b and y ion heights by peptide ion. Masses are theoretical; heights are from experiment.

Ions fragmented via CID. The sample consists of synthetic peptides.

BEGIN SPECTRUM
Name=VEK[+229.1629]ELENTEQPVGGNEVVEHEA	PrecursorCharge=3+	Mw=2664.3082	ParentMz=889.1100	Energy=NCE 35
   Ion m/z     height        ion
================================
   356.156          3         y3
   358.213          1       b4^2
   414.755          1       b5^2
   463.714          1       y8^2
   479.276          2       b6^2
   485.199          6         y4
   520.736          2      y10^2
   536.298          3       b7^2
   570.270          2      y11^2
   584.267         18         y5
   586.376         11         b3
   618.796         52      y12^2
   651.343         25       b9^2
   683.336         24         y6
   715.419         96         b4
   747.347          4      y14^2
   763.899         13      b11^2
   797.871          4      y15^2
   812.378          8         y7
   813.433         19      b12^2
   828.503         12         b5
   841.944         20      b13^2
   854.892         11      y16^2
   870.454         12      b14^2
   919.414          5      y17^2
   926.421          4         y8
   927.476          6      b15^2
   957.545         13         b6
   975.956          1      y18^2
   983.443         18         y9
   991.997          5      b16^2
  1040.464         52        y10
  1041.531         44      b17^2
  1071.588          9         b7
  1091.065          3      b18^2
  1139.533          6        y11
  1155.587          5      b19^2
  1172.636          7         b8
  1219.106          3      y20^2
  1224.116          2      b20^2
  1236.585        100        y12
  1301.679         19         b9
  1364.644         12        y13
  1429.737         31        b10
  1493.687          4        y14
  1594.734          1        y15
  1708.777          1        y16
END SPECTRUM

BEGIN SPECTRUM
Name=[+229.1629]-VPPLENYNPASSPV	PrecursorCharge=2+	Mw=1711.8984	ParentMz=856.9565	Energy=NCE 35
   Ion m/z     height        ion
================================
   302.171         11         y3
   329.239         35         b1
   389.203          2         y4
   557.293         38         y6
   636.428          5         b4
   671.336          8         y7
   765.471          6         b5
   834.399          4         y8
   879.514          4         b6
   948.442          3         y9
  1042.577         18         b7
  1077.485          2        y10
  1156.620         93         b8
  1324.710         26        b10
  1384.674         38        y13
  1411.742         25        b11
  1498.774        100        b12
END SPECTRUM

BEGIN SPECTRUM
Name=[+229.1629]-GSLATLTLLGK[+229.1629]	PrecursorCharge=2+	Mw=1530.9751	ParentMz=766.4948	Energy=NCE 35
   Ion m/z     height        ion
================================
   287.192          5         b1
   374.224         25         b2
   376.276         88         y1
   433.297         88         y2
   437.302          3       y6^2
   487.308         28         b3
   523.345          5       y8^2
   546.381         75         y3
   558.345         65         b4
   579.887          4       y9^2
   623.403          4      y10^2
   659.393        100         b5
   760.513         28         y5
   772.477         25         b6
   873.524         85         b7
   974.645         62         y7
   986.608         39         b8
  1045.682         37         y8
  1099.692         45         b9
  1156.714         24        b10
  1158.766         18         y9
  1245.798          6        y10
END SPECTRUM

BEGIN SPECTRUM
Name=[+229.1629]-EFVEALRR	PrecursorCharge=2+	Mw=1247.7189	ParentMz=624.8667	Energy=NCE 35
   Ion m/z     height        ion
================================
   175.119          3         y1
   331.220          6         y2
   359.213         19         b1
   444.304          2         y3
   445.764          8       y7^2
   506.281          8         b2
   515.341         21         y4
   537.811         20       b7^2
   605.350          8         b3
   644.384          3         y5
   734.392         30         b4
   743.452          4         y6
   805.429          7         b5
   890.521         14         y7
   918.513         10         b6
  1074.615        100         b7
END SPECTRUM

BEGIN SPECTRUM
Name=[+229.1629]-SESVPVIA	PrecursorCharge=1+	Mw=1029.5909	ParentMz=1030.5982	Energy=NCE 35
   Ion m/z     height        ion
================================
   317.202          2         b1
   399.260          1         y4
   446.245         14         b2
   533.277         38         b3
   632.345        100         b4
   729.398          5         b5
   828.466         36         b6
   941.551         73         b7
END SPECTRUM

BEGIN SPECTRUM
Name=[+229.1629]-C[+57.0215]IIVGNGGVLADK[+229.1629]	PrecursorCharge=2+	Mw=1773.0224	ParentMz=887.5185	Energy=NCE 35
   Ion m/z     height        ion
================================
   376.276         40         y1
   390.201          5         b1
   491.303          8         y2
   503.285         12         b2
   562.340         15         y3
   616.369         15         b3
   636.380          5      y11^2
   675.424         22         y4
   715.437         10         b4
   772.459          5         b5
   774.492         20         y5
   831.514         10         y6
   888.535          5         y7
  1000.545          5         b8
  1002.578         30         y8
  1059.600        100         y9
  1099.613          2         b9
  1158.668         65        y10
  1271.752         40        y11
  1384.836         18        y12
  1398.761         22        b12
END SPECTRUM

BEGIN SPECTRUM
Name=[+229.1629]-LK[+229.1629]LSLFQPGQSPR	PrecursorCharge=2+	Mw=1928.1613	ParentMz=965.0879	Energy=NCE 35
   Ion m/z     height        ion
================================
   343.254          6         b1
   359.204          6         y3
   487.262          5         y4
   515.277          2       y9^2
   544.284          4         y5
   558.793          4      y10^2
   580.894         12       b6^2
   615.336          2      y11^2
   641.337         52         y6
   644.923         14       b7^2
   693.450          5       b8^2
   700.512         45         b2
   721.960          5       b9^2
   769.395         16         y7
   785.990         23      b10^2
   793.964         16      y12^2
   813.596         23         b3
   829.506          9      b11^2
   878.032         13      b12^2
   900.628         52         b4
   916.464         61         y8
  1013.712         25         b5
  1029.548         16         y9
  1116.580         43        y10
  1160.781         29         b6
  1229.664         41        y11
  1288.839        100         b7
  1385.892          3         b8
  1442.914          4         b9
  1570.972         11        b10
  1586.922         24        y12
  1658.004          6        b11
  1755.057          6        b12
END SPECTRUM

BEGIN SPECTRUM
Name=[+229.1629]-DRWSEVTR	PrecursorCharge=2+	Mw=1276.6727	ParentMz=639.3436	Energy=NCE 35
   Ion m/z     height        ion
================================
   276.167          6         y2
   296.158          3       y5^2
   345.197         65         b1
   375.235         80         y3
   387.708          3       b4^2
   452.230         21       b5^2
   467.249        100       y7^2
   501.298         29         b2
   504.278          8         y4
   552.288         56       b7^2
   591.310         23         y5
   687.378          3         b3
   774.410          9         b4
   777.389         56         y6
   903.452         61         b5
   933.490         29         y7
  1002.521         11         b6
  1103.568         35         b7
END SPECTRUM

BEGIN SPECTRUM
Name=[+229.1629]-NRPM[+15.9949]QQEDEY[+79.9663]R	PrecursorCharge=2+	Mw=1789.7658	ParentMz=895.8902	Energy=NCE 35
   Ion m/z     height        ion
================================
   344.213          5         b1
   418.149         24         y2
   500.314         11         b2
   547.191         65         y3
   565.285          3       b7^2
   597.710          1       y8^2
   622.798         13       b8^2
   662.218         30         y4
   687.319          3       b9^2
   724.287          1      y10^2
   744.402          7         b4
   791.261          6         y5
   808.834         11      b10^2
   872.461         11         b5
  1000.520          3         b6
  1129.562         31         b7
  1244.589        100         b8
  1291.466         13         y9
  1373.632         20         b9
  1447.567          3        y10
  1616.661          5        b10
END SPECTRUM

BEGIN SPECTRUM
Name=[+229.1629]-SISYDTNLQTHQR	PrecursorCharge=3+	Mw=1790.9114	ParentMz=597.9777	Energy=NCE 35
   Ion m/z     height        ion
================================
   175.119          6         y1
   220.622          3       y3^2
   271.146          6       y4^2
   303.178         19         y2
   317.202         36         b1
   335.175          3       y5^2
   391.717         17       y6^2
   430.286         14         b2
   440.236         56         y3
   448.738         33       y7^2
   499.262         56       y8^2
   517.318         28         b3
   541.284         64         y4
   556.776         11       y9^2
   638.307          8      y10^2
   669.343         67         y5
   680.382         33         b4
   681.823         14      y11^2
   738.365          8      y12^2
   745.378         28      b11^2
   782.427         78         y6
   795.409        100         b5
   809.407         33      b12^2
   896.470         22         y7
   997.517          3         y8
  1010.499         36         b7
  1123.583          6         b8
END SPECTRUM